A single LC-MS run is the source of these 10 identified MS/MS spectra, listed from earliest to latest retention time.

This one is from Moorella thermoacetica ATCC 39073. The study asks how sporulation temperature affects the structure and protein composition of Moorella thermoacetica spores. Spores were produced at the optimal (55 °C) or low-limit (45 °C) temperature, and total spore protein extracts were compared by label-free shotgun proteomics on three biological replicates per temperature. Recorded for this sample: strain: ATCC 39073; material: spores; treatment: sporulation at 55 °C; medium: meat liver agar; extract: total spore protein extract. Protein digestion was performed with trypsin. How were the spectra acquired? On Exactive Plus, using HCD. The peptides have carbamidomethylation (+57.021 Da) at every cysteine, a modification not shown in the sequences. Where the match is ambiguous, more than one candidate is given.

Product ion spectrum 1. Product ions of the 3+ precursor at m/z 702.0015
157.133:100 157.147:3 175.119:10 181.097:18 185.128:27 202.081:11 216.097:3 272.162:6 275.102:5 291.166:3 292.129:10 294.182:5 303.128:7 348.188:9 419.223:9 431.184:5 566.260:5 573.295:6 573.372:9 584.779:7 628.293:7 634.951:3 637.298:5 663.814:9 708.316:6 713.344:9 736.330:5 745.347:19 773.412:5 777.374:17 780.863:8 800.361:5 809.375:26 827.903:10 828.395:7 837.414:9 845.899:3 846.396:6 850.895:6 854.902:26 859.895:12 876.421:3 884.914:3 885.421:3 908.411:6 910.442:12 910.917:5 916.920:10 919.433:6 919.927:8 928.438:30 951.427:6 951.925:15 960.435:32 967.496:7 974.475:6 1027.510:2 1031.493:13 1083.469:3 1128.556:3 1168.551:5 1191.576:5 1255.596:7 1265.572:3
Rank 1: AISNTGAYASHGHSIAM[+15.9949]AGGSK (0.99)
Mods: oxidation on M17
Bonds covered: 17 of 21
Residues the ladder does not order: A1-I2, S14-I15, G20-K22
Peak identities: 157.133 a2, 185.128 b2, 202.081 int(SN), 216.097 int(NT), 272.162 b3, 291.166 y3, 292.129 int(GAY), 303.128 int(SNT), 348.188 y4, 419.223 y5, 566.260 y6, 573.295 y7-CH4SO, 584.779 y12^2+, 628.293 y13^2+, 637.298 y7, 663.814 y14^2+, 713.344 y15-CH4SO^2+, 745.347 y15^2+, 773.412 y9-CH4SO, 777.374 y17-CH4SO^2+, 780.863 y16^2+, 809.375 y17^2+, 827.903 y18-CH4SO^2+, 837.414 y9, 850.895 y18-H2O^2+, 859.895 y18^2+, 908.411 y19-NH3^2+, 916.920 y19^2+, 928.438 y20-CH4SO^2+, 951.427 y20-H2O^2+, 951.925 y20-NH3^2+, 960.435 y20^2+, 967.496 y11-CH4SO, 974.475 y10, 1031.493 y11, 1168.551 y12

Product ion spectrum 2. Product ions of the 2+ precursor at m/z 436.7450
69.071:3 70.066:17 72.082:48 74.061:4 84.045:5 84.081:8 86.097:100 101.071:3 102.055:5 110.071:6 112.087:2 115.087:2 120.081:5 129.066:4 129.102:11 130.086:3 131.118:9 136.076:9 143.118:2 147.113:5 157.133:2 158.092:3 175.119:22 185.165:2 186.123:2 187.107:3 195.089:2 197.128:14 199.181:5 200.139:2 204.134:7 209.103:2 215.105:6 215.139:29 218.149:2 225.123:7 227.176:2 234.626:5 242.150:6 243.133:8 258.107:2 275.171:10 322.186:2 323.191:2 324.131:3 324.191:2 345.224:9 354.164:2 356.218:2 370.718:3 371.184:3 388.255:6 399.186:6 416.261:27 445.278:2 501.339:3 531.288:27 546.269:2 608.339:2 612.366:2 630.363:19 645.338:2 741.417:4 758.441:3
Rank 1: EIVDAGLR (0.99)
Mods: none
Bonds covered: 5 of 7
Residues the ladder does not order: E1-I2, G6-L7
Peak identities: 72.082 imm V, 84.045 imm E-H2O, 86.097 imm L/I, 101.071 int(AG-CO), 102.055 a1, 112.087 imm R-NH3, 129.066 int(AG), 158.092 y1-NH3, 175.119 y1, 215.139 a2, 225.123 b2-H2O, 242.150 int(AGL), 243.133 b2, 324.191 b3-H2O, 345.224 y3, 416.261 y4, 531.288 y5, 630.363 y6

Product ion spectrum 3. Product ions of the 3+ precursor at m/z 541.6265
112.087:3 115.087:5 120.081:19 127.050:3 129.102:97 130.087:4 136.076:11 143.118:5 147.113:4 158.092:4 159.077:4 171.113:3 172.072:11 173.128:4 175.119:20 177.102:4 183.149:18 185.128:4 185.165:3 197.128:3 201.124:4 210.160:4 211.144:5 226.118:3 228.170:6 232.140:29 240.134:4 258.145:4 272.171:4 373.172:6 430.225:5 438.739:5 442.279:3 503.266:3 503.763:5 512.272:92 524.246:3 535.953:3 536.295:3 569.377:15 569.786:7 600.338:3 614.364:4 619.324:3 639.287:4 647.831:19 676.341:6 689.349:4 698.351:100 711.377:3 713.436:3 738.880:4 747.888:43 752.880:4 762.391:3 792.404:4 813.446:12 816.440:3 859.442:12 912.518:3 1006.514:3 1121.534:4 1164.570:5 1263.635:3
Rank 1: KVTGVDFPVRYEGR (0.99)
Mods: none
Bonds covered: 10 of 13
Residues the ladder does not order: P8-R10, Y11-E12
Peak identities: 112.087 imm R-NH3, 120.081 imm F, 136.076 imm Y, 158.092 y1-NH3, 159.077 int(TG), 173.128 int(VT-CO), 175.119 y1, 197.128 int(PV), 201.124 int(VT), 210.160 b2-H2O, 211.144 b2-NH3, 228.170 b2, 232.140 y2, 240.134 int(VTG-H2O), 258.145 int(VTG), 373.172 int(TGVD), 430.225 y7-NH3^2+, 438.739 y7^2+, 503.266 y8-H2O^2+, 503.763 y8-NH3^2+, 512.272 y8^2+, 524.246 y4, 535.953 precursor-NH3^3+, 569.786 y9^2+, 600.338 b6, 619.324 y10^2+, 647.831 y11^2+, 689.349 y12-H2O^2+, 698.351 y12^2+, 738.880 y13-H2O^2+, 747.888 y13^2+, 762.391 y6-NH3, 859.442 y7-NH3, 1006.514 y8-NH3, 1121.534 y9-NH3

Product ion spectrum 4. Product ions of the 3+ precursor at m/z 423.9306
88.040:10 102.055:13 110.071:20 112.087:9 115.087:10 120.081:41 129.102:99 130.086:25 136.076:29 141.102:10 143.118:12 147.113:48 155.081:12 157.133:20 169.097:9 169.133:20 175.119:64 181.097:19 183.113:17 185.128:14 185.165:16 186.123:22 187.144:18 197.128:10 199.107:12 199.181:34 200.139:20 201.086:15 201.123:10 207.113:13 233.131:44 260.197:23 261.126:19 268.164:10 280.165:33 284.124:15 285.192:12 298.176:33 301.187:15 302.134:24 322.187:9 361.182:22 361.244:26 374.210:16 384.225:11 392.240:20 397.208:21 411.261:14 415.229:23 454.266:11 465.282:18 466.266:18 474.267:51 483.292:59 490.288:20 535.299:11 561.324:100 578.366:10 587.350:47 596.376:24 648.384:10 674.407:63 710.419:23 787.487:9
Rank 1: GKPTVIIAETIK (0.99)
Mods: none
Bonds covered: 9 of 11
Residues the ladder does not order: G1-K2, P3-T4
Peak identities: 102.055 imm E, 129.102 y1-H2O, 130.086 y1-NH3, 147.113 y1, 169.097 b2-NH3, 186.123 b2, 260.197 y2, 280.165 int(PTV-H2O), 284.124 int(AET-H2O), 298.176 int(PTV), 302.134 int(AET), 361.244 y3, 384.225 b4, 411.261 int(PTVI), 465.282 b5-H2O, 466.266 b5-NH3, 483.292 b5, 490.288 y4, 561.324 y5, 578.366 b6-H2O, 596.376 b6, 674.407 y6, 787.487 y7

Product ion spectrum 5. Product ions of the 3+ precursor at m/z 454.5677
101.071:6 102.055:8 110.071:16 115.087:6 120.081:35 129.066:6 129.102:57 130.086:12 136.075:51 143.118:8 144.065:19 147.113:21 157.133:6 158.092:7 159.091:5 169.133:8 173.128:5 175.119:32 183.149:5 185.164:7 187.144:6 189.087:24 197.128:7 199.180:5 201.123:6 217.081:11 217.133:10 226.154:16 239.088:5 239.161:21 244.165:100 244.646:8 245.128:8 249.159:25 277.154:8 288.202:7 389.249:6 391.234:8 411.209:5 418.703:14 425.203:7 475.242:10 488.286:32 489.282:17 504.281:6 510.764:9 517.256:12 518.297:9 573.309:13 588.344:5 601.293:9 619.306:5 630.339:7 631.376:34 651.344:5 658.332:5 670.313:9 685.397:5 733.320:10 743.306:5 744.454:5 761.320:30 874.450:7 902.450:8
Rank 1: DTIRDCIPFPK (0.99)
Mods: only the fixed ones
Bonds covered: 7 of 10
Residues the ladder does not order: D1-T2, I3-D5
Peak identities: 120.081 imm F, 129.102 y1-H2O, 130.086 y1-NH3, 147.113 y1, 189.087 a2, 217.081 b2, 226.154 y2-H2O, 244.165 y2, 244.646 y4^2+, 391.234 y3, 488.286 y4, 573.309 y9^2+, 601.293 b5, 743.306 b6-H2O, 761.320 b6

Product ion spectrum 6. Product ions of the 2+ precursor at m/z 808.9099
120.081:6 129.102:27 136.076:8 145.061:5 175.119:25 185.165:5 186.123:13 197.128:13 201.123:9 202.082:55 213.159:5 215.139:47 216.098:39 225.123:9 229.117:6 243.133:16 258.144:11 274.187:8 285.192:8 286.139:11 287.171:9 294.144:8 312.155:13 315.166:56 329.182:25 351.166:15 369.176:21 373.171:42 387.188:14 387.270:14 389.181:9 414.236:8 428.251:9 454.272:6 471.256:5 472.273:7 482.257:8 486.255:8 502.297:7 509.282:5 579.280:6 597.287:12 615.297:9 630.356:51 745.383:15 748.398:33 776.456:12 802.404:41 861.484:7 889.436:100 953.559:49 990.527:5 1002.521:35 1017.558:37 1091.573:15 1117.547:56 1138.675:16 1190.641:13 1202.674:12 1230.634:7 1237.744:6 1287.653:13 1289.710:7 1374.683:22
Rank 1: EISGLDISGDQDIVR (0.99)
Mods: none
Bonds covered: 13 of 14
Residues the ladder does not order: E1-I2
Peak identities: 145.061 int(SG), 175.119 y1, 185.165 int(IV-CO), 201.123 int(IS), 213.159 int(IV), 215.139 a2, 225.123 b2-H2O, 229.117 int(LD), 243.133 b2, 258.144 int(ISG), 274.187 y2, 286.139 int(GLD), 312.155 b3-H2O, 369.176 b4-H2O, 373.171 int(SGLD), 387.188 b4, 387.270 y3, 482.257 b5-H2O, 502.297 y4, 597.287 b6-H2O, 615.297 b6, 630.356 y5, 745.383 y6, 802.404 y7, 889.436 y8, 1002.521 y9, 1117.547 y10, 1230.634 y11, 1287.653 y12, 1374.683 y13
Further peaks fit a co-eluting peptide: SNIVGKPVAM[+15.9949]MLLAR (2+, m/z 808.45): 202.082 b2, 315.166 b3, 414.236 b4, 471.256 b5, 1017.558 y9, 1202.674 y11

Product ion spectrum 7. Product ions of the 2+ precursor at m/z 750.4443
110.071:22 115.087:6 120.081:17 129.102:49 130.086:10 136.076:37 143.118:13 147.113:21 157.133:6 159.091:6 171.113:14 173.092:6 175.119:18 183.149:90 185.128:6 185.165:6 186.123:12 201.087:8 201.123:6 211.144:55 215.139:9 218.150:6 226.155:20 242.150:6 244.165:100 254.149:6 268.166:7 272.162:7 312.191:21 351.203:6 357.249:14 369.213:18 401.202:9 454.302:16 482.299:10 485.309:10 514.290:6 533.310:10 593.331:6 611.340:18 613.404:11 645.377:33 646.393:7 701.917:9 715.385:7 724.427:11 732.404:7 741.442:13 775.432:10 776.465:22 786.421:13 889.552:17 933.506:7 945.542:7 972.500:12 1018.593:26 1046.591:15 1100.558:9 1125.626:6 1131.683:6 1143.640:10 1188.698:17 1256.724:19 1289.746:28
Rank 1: PLTGLEIYKQLPK (0.99)
Mods: none
Bonds covered: 12 of 12
Residues the ladder does not order: none
Peak identities: 129.102 y1-H2O, 130.086 y1-NH3, 136.076 imm Y, 143.118 int(GL-CO), 147.113 y1, 171.113 int(GL), 183.149 a2, 211.144 b2, 215.139 int(LT), 226.155 y2-H2O, 242.150 int(QL), 244.165 y2, 254.149 int(LTG-H2O), 272.162 int(LTG), 312.191 b3, 351.203 b4-H2O, 357.249 y3, 369.213 b4, 401.202 int(TGLE), 454.302 a5, 482.299 b5, 485.309 y4, 533.310 int(IYKQ), 593.331 b6-H2O, 611.340 b6, 613.404 y5, 645.377 y11^2+, 701.917 y12^2+, 724.427 b7, 741.442 precursor-H2O^2+, 776.465 y6, 889.552 y7, 1018.593 y8, 1125.626 b10-H2O, 1131.683 y9, 1143.640 b10, 1188.698 y10, 1256.724 b11, 1289.746 y11

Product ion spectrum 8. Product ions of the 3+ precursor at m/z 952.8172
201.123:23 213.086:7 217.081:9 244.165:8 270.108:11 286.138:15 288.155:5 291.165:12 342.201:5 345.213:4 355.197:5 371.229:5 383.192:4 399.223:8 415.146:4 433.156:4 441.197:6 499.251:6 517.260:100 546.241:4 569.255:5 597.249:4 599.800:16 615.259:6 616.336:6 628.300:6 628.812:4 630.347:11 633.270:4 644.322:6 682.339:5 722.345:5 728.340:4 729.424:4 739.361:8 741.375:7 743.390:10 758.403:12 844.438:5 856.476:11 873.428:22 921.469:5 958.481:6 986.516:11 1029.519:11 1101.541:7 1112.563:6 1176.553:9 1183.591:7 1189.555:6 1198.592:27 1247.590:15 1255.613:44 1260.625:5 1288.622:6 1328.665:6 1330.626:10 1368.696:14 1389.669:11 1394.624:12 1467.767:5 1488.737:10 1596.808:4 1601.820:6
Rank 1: TVSESEITDGKIEVIGPDIDQIPEGSK (0.99)
Mods: none
Bonds covered: 15 of 26
Residues the ladder does not order: T1-V2, E4-E6, I7-I12, P23-E24, G25-K27
Peak identities: 201.123 b2, 213.086 int(PD), 217.081 int(SE), 270.108 int(GPD), 288.155 b3, 291.165 y3, 342.201 int(IEV), 371.229 int(KIE), 383.192 int(IGPD), 433.156 int(SESE), 441.197 int(PDID), 499.251 y5-H2O, 517.260 y5, 569.255 int(PDIDQ), 599.800 y11^2+, 615.259 b6-H2O, 630.347 y6, 633.270 b6, 682.339 int(PDIDQI), 728.340 b7-H2O, 741.375 y7-NH3, 758.403 y7, 873.428 y8, 986.516 y9, 1101.541 y10, 1198.592 y11, 1255.613 y12, 1260.625 b12, 1328.665 y25^2+, 1368.696 y13, 1389.669 b13, 1467.767 y14, 1488.737 b14, 1596.808 y15, 1601.820 b15
Further peaks fit a co-eluting peptide: AVDLLM[+15.9949]AM[+15.9949]ANDLGVDTPK (2+, m/z 953.47): 244.165 y2, 286.138 b3, 345.213 y3, 399.223 b4, 844.438 y8, 958.481 y9, 1029.519 y10, 1176.553 y11, 1247.590 y12, 1394.624 y13

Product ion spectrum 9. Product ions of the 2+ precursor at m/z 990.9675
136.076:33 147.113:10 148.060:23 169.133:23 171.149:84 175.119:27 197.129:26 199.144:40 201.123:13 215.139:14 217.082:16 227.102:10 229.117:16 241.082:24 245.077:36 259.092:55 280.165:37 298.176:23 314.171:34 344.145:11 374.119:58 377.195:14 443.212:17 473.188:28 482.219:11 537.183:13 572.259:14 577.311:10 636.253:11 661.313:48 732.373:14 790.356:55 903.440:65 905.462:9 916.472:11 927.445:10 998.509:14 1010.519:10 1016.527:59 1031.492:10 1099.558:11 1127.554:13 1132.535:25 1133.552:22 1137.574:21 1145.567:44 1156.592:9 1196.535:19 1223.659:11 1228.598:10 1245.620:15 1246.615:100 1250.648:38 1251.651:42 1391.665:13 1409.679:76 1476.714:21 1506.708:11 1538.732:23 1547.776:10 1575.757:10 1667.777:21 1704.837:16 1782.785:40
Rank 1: VVDEEYTELLERVEEE (0.99)
Mods: none
Bonds covered: 13 of 15
Residues the ladder does not order: V13-E14
Peak identities: 136.076 imm Y, 148.060 y1, 171.149 a2, 199.144 b2, 201.123 int(VE-CO), 217.082 int(DE-CO), 229.117 int(VE), 245.077 int(DE), 259.092 y2-H2O, 314.171 b3, 344.145 int(VDE), 374.119 int(DEE), 443.212 b4, 473.188 int(VDEE), 537.183 int(DEEY), 572.259 b5, 661.313 y5, 790.356 y6, 903.440 y7, 998.509 y8-H2O, 1016.527 y8, 1127.554 y9-H2O, 1145.567 y9, 1228.598 y10-H2O, 1246.615 y10, 1391.665 y11-H2O, 1409.679 y11, 1476.714 b12, 1538.732 y12, 1667.777 y13, 1704.837 b14, 1782.785 y14

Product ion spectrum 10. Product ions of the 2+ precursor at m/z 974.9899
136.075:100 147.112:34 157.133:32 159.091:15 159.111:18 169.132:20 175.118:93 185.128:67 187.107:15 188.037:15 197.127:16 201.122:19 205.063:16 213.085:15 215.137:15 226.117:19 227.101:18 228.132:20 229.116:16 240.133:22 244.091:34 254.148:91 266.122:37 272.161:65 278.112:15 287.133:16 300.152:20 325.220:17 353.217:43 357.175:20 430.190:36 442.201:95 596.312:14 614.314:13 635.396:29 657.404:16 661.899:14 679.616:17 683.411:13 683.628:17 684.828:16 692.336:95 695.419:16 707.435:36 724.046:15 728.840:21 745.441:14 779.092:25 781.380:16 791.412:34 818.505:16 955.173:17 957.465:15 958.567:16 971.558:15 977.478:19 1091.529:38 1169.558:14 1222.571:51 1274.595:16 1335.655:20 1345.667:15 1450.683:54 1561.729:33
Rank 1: LASVQDLMNWVHIHQSA (0.99)
Mods: none
Bonds covered: 9 of 16
Residues the ladder does not order: L1-A2, V4-Q5, N9-W10, H12-I13, H14-A17
Peak identities: 157.133 a2, 159.091 imm W, 159.111 int(SV-CO), 185.128 b2, 187.107 int(SV), 201.122 int(DL-CO), 228.132 int(VQ), 229.116 int(DL), 244.091 int(QD), 254.148 b3-H2O, 266.122 int(HQ), 272.161 b3, 287.133 y3-H2O, 353.217 b4-H2O, 357.175 int(QDL), 430.190 int(SVQD), 442.201 y4, 614.314 b6, 692.336 y6, 791.412 y7, 1091.529 y9, 1222.571 y10, 1335.655 y11, 1450.683 y12, 1561.729 y13-NH3